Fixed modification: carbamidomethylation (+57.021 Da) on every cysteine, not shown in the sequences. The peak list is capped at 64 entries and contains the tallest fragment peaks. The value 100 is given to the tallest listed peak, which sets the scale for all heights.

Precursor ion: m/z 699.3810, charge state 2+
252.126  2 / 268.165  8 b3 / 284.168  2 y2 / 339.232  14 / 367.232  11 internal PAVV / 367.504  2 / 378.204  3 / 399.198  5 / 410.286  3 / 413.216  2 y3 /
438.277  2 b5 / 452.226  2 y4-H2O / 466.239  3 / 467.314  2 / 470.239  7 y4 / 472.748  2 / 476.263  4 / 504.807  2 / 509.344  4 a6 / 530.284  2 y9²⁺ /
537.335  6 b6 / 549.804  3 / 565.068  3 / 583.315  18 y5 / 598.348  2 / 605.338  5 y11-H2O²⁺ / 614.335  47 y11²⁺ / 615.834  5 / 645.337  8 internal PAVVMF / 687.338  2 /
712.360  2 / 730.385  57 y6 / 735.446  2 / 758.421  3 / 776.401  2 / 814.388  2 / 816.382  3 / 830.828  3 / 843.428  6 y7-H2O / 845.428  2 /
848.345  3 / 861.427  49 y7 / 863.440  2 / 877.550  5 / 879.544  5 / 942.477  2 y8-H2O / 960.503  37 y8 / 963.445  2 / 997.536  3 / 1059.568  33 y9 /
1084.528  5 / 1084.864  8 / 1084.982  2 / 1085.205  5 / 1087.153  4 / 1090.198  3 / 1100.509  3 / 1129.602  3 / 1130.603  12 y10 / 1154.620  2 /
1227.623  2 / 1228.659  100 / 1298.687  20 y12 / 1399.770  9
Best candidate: VAPAVVMFLGEHK
Chance of being right: 99%
Monoisotopic mass: 1396.7537 Da | Precursor error: -4.5 ppm | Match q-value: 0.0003 | Organism: Flavobacterium johnsoniae | Observed mass: 1396.747 Da

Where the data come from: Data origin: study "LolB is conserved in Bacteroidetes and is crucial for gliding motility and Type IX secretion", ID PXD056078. The biological material was derived from Flavobacterium johnsoniae. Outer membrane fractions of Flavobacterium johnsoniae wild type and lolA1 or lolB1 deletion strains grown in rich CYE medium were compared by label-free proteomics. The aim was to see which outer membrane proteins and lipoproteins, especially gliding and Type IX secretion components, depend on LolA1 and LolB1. Cleavage enzyme: trypsin. The peptides were measured on timsTOF Pro.